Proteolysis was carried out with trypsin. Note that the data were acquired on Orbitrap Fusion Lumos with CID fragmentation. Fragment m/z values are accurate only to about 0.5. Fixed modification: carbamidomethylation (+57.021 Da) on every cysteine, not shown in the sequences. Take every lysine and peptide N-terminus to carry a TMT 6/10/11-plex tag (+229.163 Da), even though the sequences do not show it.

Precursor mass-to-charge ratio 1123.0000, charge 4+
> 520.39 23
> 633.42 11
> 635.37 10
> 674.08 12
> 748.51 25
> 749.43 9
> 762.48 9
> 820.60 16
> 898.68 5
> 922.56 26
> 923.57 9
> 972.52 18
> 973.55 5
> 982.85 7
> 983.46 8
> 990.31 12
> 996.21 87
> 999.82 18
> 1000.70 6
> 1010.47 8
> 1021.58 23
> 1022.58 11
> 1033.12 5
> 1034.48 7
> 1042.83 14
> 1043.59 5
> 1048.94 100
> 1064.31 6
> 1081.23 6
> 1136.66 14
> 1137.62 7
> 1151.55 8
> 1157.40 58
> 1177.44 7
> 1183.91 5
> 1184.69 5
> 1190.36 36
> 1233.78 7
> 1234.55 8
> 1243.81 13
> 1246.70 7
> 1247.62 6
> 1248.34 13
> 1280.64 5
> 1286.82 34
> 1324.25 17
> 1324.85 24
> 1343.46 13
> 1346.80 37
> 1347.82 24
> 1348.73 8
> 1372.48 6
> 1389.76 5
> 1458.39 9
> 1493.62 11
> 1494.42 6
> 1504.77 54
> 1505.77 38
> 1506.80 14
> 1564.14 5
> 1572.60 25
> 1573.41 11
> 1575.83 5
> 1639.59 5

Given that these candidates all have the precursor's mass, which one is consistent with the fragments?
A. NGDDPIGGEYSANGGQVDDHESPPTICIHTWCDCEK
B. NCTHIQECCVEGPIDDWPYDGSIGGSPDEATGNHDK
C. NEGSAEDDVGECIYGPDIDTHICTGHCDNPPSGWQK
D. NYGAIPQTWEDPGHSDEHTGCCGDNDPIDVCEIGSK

D
Matched fragment ions of the b and y series: 8 for A, 2 for B, 2 for C and 27 for D.

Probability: 99%
Fragment matches:
* 520.39 = y3
* 633.42 = y4
* 635.37 = b4
* 674.08 = y10^2+
* 748.51 = b5
* 749.43 = b5 isotope
* 762.48 = y5
* 922.56 = y6
* 923.57 = y6 isotope
* 972.52 = b24^3+
* 996.21 = y25^3+
* 999.82 = b16^2+
* 1021.58 = y7
* 1022.58 = y7 isotope
* 1136.66 = y8
* 1137.62 = y8 isotope
* 1246.70 = y20^2+
* 1324.25 = b33^3+
* 1346.80 = y10
* 1389.76 = b10
* 1493.62 = y25^2+
* 1504.77 = b11
* 1505.77 = b11 isotope
* 1572.60 = b26^2+
* 1575.83 = y12